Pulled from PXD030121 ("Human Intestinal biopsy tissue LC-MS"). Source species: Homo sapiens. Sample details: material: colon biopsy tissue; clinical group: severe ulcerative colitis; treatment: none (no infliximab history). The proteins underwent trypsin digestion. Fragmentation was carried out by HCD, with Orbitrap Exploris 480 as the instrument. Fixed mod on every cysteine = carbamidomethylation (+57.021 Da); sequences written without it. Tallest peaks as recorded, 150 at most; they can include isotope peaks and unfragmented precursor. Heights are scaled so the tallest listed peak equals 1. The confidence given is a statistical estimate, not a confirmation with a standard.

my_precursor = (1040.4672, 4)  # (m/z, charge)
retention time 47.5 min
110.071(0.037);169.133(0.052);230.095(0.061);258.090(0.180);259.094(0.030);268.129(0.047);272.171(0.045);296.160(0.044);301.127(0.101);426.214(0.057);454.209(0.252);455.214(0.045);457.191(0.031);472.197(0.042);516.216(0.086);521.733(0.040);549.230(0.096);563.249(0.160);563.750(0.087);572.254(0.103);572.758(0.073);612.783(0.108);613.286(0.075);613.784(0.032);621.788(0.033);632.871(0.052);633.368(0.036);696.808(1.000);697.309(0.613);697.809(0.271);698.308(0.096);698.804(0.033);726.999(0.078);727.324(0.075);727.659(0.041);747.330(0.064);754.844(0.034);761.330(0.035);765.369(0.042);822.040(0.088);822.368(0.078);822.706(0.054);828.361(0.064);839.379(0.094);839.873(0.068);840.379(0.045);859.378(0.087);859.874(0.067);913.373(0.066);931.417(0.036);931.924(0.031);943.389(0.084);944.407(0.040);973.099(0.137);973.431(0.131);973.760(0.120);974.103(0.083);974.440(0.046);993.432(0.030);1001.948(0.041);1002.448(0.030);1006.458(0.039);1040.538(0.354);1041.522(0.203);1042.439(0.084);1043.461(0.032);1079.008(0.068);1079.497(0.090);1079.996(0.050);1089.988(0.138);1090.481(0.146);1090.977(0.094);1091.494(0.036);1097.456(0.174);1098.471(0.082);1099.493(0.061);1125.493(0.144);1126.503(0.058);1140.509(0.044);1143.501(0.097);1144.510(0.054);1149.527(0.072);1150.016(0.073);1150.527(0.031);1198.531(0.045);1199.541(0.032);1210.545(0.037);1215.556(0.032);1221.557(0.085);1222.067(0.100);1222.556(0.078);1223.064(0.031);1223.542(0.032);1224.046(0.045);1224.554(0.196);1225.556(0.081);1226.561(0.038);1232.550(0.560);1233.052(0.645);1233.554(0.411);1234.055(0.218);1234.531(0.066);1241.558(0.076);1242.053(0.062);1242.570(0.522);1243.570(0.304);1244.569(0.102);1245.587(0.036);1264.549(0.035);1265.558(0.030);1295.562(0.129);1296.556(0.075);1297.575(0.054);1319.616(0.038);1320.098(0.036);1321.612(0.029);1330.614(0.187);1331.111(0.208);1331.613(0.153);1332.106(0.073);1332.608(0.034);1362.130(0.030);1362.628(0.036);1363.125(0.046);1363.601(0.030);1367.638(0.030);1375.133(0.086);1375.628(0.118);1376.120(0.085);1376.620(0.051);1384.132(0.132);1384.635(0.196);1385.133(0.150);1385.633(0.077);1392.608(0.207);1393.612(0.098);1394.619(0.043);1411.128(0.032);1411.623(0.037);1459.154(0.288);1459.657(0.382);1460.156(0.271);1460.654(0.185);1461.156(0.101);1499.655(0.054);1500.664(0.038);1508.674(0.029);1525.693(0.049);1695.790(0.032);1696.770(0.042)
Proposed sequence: not identified